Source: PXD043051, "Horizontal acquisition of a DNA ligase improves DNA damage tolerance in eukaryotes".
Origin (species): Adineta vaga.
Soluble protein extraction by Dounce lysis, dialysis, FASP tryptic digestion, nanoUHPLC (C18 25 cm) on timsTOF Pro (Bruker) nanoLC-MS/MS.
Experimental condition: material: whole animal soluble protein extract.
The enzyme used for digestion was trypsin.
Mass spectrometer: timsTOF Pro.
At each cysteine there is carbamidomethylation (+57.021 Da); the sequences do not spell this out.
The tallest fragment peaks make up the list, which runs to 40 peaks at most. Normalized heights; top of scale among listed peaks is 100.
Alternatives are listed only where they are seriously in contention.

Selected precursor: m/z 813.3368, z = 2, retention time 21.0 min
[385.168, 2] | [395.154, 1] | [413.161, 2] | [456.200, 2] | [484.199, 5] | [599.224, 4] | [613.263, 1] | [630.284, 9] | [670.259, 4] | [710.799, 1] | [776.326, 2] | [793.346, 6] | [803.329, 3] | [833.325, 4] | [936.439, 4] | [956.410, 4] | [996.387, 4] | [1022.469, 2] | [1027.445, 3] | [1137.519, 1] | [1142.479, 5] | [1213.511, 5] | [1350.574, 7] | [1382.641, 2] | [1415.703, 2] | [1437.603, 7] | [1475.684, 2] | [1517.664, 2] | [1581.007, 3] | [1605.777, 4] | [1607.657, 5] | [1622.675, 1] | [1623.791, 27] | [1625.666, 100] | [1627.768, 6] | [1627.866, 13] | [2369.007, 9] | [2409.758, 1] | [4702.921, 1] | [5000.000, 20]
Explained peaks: 385.168 (a4) | 395.154 (b4-18) | 413.161 (b4) | 456.200 (a5) | 484.199 (b5) | 599.224 (b6) | 613.263 (y5-17) | 630.284 (y5) | 670.259 (b7) | 710.799 (y12-17(2+)) | 776.326 (y6-17) | 793.346 (y6) | 833.325 (b8) | 956.410 (y7) | 996.387 (b9) | 1027.445 (y8) | 1142.479 (y9) | 1213.511 (y10) | 1350.574 (y11) | 1437.603 (y12) | 1625.666 (parent)
Likeliest peptide: GMSHADAYYPNEDR
Confidence in the match: very high, 99%
Mass error: +0.9 ppm | Intensity explained: 62% | Backbone bonds with an ion: 8 of 13 | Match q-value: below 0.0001